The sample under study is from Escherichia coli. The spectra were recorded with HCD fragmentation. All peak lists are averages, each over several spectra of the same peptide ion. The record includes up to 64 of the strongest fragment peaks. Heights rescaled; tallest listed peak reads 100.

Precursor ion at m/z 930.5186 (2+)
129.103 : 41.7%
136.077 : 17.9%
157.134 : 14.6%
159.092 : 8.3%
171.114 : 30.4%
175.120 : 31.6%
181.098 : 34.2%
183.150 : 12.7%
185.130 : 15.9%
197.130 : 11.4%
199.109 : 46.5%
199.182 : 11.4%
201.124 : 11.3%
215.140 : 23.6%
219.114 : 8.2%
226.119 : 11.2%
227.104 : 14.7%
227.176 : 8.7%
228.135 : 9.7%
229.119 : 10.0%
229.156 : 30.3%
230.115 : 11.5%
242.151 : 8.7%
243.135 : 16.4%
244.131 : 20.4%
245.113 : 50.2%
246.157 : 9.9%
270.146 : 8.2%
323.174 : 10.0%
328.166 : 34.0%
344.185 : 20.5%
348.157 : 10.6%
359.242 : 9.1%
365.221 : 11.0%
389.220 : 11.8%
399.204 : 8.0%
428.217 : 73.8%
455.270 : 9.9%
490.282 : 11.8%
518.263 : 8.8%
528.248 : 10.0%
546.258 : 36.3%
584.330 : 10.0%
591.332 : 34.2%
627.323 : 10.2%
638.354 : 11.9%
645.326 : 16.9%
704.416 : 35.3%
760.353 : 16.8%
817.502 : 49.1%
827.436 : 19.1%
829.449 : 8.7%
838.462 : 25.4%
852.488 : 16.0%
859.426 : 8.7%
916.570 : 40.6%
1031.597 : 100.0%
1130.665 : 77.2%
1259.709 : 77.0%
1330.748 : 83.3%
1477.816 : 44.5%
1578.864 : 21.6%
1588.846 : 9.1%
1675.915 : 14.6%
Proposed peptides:
- IAPTFAEVDVLITMLAR: 99%
Modifications: none
Formula: C85H142N20O24S
Monoisotopic mass: 1859.0227 Da
Intensity explained: 64%
Source protein: Uncharacterized electron transport protein YkgF (ykgF, P77536)
Residues the ladder does not order: I1-A2
Marked peaks:
1031.60	y9
1330.75	y12
1130.67	y10
1259.71	y11
817.50	y7
199.11	PT internal
1477.82	y13
916.57	y8
546.26	PTFAE internal
704.42	y6
591.33	y5
181.10	PT-H2O internal
175.12	y1
171.11	PT-CO internal
838.46	y15²⁺
215.14	IT internal
1578.86	y14
645.33	PTFAEV internal
185.13	b2
157.13	a2
1675.92	y15
490.28	y4
197.13	IT-H2O internal
199.18	LI-CO internal
201.12	EV-CO internal
365.22	b4-H2O
348.16	FAE internal
229.12	EV internal
246.16	y2
359.24	y3
227.18	LI internal
829.45	b8
219.11	FA internal
270.15	APT internal